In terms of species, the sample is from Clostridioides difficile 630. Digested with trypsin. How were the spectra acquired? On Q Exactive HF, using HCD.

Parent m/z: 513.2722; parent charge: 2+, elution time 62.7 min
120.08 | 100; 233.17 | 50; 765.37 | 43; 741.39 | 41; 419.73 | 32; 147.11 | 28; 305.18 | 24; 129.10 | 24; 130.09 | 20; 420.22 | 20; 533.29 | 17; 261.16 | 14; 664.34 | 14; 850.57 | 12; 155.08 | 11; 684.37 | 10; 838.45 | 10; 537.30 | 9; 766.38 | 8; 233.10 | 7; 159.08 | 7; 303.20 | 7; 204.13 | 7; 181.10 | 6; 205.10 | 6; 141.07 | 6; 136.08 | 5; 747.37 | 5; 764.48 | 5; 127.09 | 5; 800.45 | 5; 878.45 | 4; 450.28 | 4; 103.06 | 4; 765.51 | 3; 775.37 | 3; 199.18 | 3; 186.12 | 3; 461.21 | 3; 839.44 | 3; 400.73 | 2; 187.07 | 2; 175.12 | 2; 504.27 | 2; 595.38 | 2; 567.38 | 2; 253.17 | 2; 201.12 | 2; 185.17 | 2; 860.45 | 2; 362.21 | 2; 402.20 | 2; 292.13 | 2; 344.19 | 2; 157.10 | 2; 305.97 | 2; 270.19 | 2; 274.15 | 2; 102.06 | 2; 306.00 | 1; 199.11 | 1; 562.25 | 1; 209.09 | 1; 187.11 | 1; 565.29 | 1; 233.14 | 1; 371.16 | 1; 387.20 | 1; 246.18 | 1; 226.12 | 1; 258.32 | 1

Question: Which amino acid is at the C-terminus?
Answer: Lysine (K)

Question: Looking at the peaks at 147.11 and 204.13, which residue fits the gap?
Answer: The spacing of 57.02 matches glycine (G), whose residue mass is 57.02.

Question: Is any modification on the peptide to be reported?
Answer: No.

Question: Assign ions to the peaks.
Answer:
- imm(F), 120.08
- y(1)-H2O, 129.10
- y(1)-NH3, 130.09
- int. TG-H2O, 141.07
- y(1), 147.11
- int. TG, 159.08
- y(2)-H2O, 186.12
- y(2)-NH3, 187.11
- y(2), 204.13
- int. TM-CO, 205.10
- int. TM, 233.10
- a(2), 233.17
- b(2), 261.16
- y(3), 305.18
- b(3)-H2O, 344.19
- b(3), 362.21
- y(4)-H2O, 402.20
- int. TMLD, 461.21
- precursor-H2O²⁺, 504.27
- y(5), 533.29
- y(6), 664.34
- y(7)-H2O, 747.37
- y(8)-H2O, 860.45

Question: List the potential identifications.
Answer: FLTMLDTGK 0.99

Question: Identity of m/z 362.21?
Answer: The ion b(3) accounts for m/z 362.21: the first 3 residues (FLT), charge 1+.

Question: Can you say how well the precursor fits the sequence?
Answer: The m/z should be 513.2704 in theory, so the error is +3.4 ppm.

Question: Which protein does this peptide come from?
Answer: ATP-dependent zinc metalloprotease FtsH (ftsH1, Q187D7), residues 46 to 54.